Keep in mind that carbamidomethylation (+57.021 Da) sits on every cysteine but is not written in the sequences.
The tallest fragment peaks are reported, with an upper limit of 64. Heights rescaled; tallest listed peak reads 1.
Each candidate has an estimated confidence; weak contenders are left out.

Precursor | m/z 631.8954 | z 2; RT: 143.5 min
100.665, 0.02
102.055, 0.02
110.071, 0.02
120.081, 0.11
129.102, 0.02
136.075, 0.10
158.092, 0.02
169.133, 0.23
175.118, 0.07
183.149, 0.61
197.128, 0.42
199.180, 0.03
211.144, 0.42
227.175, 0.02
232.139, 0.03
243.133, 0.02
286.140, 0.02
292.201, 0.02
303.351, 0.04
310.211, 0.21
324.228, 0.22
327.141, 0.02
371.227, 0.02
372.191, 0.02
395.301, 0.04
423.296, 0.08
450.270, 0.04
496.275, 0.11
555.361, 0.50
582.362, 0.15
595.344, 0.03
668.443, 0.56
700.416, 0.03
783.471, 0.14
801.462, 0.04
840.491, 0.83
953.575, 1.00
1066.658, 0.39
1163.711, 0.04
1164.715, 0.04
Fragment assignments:
175.118 → y1 +R
232.139 → y2 +G
555.361 → y5 +PLL
668.443 → y6 +I
783.471 → y7 +D
840.491 → y8 +G
953.575 → y9 +L
211.144 → b2 +IP
310.211 → b3 +V
423.296 → b4 +L
595.344 → b6 +GD
158.092 → y1-NH3
292.201 → b3-H2O
183.149 → a2
395.301 → a4
169.133 → internal PV-CO
197.128 → internal PV
199.180 → internal LL-CO
227.175 → internal LL
286.140 → internal LGD
324.228 → internal IPL
Suggested sequence: IPVLGDIPLLGR, 0.99
Molecular formula: C59H103N15O15
Mass error: +0.3 ppm
Intensity explained: 81%
Neutral mass: 1261.776 Da

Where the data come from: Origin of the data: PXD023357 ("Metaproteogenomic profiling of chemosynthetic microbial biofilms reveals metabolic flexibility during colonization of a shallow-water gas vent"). Sample details: organism: microbial mat metagenome (Epsilon- and Gammaproteobacteria); material: filamentous microbial biofilm; setting: shallow-water marine gas vent, about 3 m depth; extract: total protein, Laemmli buffer and urea, in-gel trypsin digest; method: label-free nanoLC-MS/MS, C18, Q Exactive HF, data-dependent acquisition. Digestion was done with trypsin.